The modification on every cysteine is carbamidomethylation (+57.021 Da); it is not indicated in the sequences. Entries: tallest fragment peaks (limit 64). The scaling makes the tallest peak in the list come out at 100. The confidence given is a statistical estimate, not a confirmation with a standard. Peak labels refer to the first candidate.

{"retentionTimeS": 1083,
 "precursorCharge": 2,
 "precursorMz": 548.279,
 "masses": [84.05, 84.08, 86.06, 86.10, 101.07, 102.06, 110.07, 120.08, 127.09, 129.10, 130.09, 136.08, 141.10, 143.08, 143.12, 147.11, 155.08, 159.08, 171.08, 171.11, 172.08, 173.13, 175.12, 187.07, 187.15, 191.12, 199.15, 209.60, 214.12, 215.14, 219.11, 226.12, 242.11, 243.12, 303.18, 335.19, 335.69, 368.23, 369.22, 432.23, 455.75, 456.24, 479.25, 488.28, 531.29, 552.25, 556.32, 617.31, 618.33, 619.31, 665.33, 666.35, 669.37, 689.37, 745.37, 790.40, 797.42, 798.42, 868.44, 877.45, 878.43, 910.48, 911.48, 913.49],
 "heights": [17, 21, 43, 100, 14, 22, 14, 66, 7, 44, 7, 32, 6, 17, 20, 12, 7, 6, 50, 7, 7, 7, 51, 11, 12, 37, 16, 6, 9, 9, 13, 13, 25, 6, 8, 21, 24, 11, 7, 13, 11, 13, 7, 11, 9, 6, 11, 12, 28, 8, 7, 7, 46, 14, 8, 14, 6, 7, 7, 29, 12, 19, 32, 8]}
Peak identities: 175.12 = y1 +R | 432.23 = y4 +AAD | 531.29 = y5 +V | 618.33 = y6 +S | 689.37 = y7 +A | 790.40 = y8 +T | 877.45 = y9 +S | 219.11 = b2 +AF | 191.12 = a2 | 120.08 = imm F
Assignment: AFSTASVAADR
Est. probability: 99%
Modified residues: none
Calculated mass: 1094.5356 Da
Intensity explained: 24%
Species: Homo sapiens
Cleavage: one end was not made by the enzyme
Residues whose order the peaks leave open: A1-F2, A8-D10

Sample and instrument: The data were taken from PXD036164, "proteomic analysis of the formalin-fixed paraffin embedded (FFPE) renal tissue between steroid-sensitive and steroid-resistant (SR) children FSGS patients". Source species: Homo sapiens. The sample: material: kidney biopsy, formalin-fixed paraffin-embedded; clinical group: focal segmental glomerulosclerosis (children). Proteins were proteolysed with trypsin. Recorded with HCD fragmentation (instrument: Q Exactive HF).